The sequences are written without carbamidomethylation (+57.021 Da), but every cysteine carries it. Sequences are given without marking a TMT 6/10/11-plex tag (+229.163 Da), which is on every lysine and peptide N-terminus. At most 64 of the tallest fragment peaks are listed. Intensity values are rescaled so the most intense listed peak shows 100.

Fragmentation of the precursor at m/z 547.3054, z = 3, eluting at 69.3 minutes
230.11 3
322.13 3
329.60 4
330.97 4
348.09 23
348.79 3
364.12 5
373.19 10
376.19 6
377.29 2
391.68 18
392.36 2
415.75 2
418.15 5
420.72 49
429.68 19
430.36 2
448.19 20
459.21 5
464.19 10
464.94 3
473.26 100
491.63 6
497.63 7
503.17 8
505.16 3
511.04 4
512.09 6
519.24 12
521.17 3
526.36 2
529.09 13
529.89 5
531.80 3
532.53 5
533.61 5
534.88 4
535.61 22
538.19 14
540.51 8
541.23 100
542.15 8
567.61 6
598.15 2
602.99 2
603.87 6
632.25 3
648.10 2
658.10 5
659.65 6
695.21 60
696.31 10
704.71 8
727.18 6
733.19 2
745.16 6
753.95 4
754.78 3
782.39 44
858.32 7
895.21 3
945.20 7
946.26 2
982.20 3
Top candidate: VNSQSLSPYLFR (very high)
Monoisotopic mass: 1638.8932 Da; Mass error: +0.7 ppm; Intensity explained: 67%; Cleavages seen: 6 of 11; Taxon: Mus musculus; Precursor neutral mass: 1638.894 Da
Ions assigned: [(473.26, "b(7)++"), (541.23, "prec-H2O+++"), (695.21, "y(5)+"), (420.72, "b(6)-H2O++"), (782.39, "y(6)+"), (348.09, "y(5)++"), (448.19, "y(7)++"), (429.68, "b(6)++"), (391.68, "y(6)++"), (696.31, "y(5)+ M+1"), (373.19, "b(5)++"), (464.19, "b(7)-H2O++"), (858.32, "b(6)+"), (745.16, "b(5)+"), (491.63, "y(8)++"), (658.10, "b(4)+"), (895.21, "y(7)+"), (322.13, "y(2)+"), (598.15, "y(4)+")]

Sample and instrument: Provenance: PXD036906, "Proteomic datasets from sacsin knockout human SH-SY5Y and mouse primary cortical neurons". The biological source of the sample is Mus musculus. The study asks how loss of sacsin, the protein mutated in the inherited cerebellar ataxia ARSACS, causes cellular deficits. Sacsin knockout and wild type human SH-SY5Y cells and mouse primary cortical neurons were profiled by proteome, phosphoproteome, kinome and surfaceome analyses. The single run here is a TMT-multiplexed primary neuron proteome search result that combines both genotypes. Cleavage enzyme: trypsin. Fragment ions were generated by CID. Fragments were measured at unit resolution, so match them within 0.5 m/z.